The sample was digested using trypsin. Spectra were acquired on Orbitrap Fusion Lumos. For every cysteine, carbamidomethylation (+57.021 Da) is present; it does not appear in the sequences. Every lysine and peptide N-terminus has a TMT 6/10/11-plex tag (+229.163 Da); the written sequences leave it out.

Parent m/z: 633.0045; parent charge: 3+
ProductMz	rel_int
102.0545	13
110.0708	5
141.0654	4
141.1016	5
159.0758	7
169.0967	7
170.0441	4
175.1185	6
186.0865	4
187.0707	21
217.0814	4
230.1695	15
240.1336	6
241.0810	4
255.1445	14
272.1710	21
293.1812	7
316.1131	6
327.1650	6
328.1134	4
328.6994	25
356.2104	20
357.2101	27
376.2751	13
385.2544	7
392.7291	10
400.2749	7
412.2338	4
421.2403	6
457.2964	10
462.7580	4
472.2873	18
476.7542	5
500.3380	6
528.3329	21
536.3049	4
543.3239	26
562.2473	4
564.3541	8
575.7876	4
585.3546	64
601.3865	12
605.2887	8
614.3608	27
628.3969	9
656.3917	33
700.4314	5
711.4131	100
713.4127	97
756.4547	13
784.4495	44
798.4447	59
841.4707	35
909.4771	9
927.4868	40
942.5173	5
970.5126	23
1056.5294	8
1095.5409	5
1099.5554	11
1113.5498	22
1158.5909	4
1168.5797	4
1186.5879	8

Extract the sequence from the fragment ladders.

The neutral mass is 1895.992 Da for the 3+ precursor at m/z 633.0045.

y-ion ladder, read starting at the C-terminus, from H2O plus a proton (19.018):
y1 175.1185: +156.1007 = R
y2 272.1710: +97.0525 = P
y3 385.2544: +113.0834 = L/I
y4 472.2873: +87.0329 = S
y5 543.3239: +71.0366 = A
y6 614.3608: +71.0369 = A
y7 711.4131: +97.0523 = P
y8 798.4447: +87.0316 = S
y9 927.4868: +129.0421 = E
y10 1056.5294: +129.0426 = E
y11 1113.5498: +57.0204 = G
From the end of the y ladder to the whole peptide (MH+): 783.45 = a stretch that the mass alone does not identify

For the b series, read from the N-terminus and start from a proton (1.007):
b2 400.2749: +399.2676 = a gap that could be A + V, or G + L/I, after taking off the terminal +229.16
b3 457.2964: +57.0215 = G
b4 528.3329: +71.0365 = A
b5 585.3546: +57.0217 = G
b6 656.3917: +71.0371 = A
b7 713.4127: +57.0210 = G
b8 784.4495: +71.0368 = A
b9 841.4707: +57.0212 = G
b10 970.5126: +129.0419 = E
b11 1099.5554: +129.0428 = E
b12 1186.5879: +87.0325 = S

These singly charged ions give only part of the sequence: [399.2676 Da]GAGAGAGEESPAASLPR. L is written for L/I.

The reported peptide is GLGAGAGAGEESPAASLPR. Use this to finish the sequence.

- [TMT6plex]-GL: calculated 399.268, observed 399.2676
Its calculated mass is 1895.990 Da, and the precursor gives 1895.992.

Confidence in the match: 0.99
Labelled peaks: immonium E = 102.0545, int AS-H2O = 141.0654, int PA-CO = 141.1016, int AS = 159.0758, int PA = 169.0967, y1 = 175.1185, int GAG = 186.0865, int GE = 187.0707, int ES = 217.0814, intact tag = 230.1695, int PAA = 240.1336, y2-NH3 = 255.1445, y2 = 272.1710, int GEE = 316.1131, int SPAA = 327.1650, y7 2+ = 356.2104, y3 = 385.2544, b2 = 400.2749, b3 = 457.2964, y4 = 472.2873, a4 = 500.3380, b4 = 528.3329, y5 = 543.3239, b5 = 585.3546, y6 = 614.3608, a6 = 628.3969, b6 = 656.3917, y7 = 711.4131, b7 = 713.4127, a8 = 756.4547, b8 = 784.4495, y8 = 798.4447, b9 = 841.4707, y9-H2O = 909.4771, y9 = 927.4868, a10 = 942.5173, b10 = 970.5126, y10 = 1056.5294, y11-H2O = 1095.5409, b11 = 1099.5554, y11 = 1113.5498, a12 = 1158.5909, b12-H2O = 1168.5797, b12 = 1186.5879